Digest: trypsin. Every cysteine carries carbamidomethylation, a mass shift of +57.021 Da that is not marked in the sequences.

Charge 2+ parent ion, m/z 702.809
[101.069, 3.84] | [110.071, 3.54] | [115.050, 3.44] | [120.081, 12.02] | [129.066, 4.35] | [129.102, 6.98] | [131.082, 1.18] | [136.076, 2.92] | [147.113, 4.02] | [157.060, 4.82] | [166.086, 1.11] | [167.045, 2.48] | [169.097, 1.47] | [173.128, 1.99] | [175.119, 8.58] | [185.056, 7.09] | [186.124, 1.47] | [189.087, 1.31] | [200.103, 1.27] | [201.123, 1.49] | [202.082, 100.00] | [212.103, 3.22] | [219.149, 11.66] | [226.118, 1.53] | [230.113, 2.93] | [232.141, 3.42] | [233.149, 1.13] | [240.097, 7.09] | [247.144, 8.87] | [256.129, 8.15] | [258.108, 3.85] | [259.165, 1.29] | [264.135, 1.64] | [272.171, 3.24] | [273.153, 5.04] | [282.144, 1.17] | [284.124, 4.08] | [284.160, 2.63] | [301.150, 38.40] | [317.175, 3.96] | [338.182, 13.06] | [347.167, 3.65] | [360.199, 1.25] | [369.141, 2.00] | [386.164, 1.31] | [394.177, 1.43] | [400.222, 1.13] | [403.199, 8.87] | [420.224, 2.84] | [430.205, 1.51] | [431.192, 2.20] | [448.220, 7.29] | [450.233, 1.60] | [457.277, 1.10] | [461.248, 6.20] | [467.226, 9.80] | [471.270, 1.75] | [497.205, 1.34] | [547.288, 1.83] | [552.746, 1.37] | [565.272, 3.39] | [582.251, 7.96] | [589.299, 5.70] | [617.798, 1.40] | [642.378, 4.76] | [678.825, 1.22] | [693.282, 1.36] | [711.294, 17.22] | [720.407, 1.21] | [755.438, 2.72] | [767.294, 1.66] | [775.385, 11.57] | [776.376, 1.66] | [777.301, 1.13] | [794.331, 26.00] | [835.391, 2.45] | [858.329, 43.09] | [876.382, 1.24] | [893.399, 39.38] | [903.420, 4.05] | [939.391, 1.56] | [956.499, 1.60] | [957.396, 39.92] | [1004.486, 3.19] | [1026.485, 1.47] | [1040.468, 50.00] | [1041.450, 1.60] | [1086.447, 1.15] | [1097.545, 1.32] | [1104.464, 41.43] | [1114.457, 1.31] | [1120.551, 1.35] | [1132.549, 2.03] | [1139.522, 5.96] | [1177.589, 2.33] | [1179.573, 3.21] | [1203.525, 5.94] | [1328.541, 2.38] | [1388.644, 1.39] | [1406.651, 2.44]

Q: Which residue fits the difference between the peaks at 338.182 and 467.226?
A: Observed 129.044, residue mass 129.043, matched to glutamate (E).

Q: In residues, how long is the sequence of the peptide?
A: 11 residues.

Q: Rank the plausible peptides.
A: SNVFVM(ox)EDEYR
Confidence: 0.99

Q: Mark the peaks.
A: 175.119: y1, 338.182: y2, 467.226: y3, 582.251: y4, 711.294: y5, 858.329: y6, 957.396: y7, 1104.464: y8, 1203.525: y9, 202.082: b2, 301.150: b3, 448.220: b4, 547.288: b5, 693.282: y5-H2O, 794.331: y6-CH4SO, 893.399: y7-CH4SO, 939.391: y7-H2O, 1040.468: y8-CH4SO, 1086.447: y8-H2O, 185.056: b2-NH3, 284.124: b3-NH3, 430.205: b4-H2O, 431.192: b4-NH3, 273.153: a3, 420.224: a4, 219.149: VF-CO internal, 247.144: VF internal, 394.177: FVM(ox) internal, 120.081: Imm-F, 136.076: Imm-Y

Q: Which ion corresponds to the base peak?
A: The peak at m/z 202.082 belongs to b2, i.e. the first 2 residues (SN), charge 1+.

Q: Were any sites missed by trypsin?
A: No missed sites.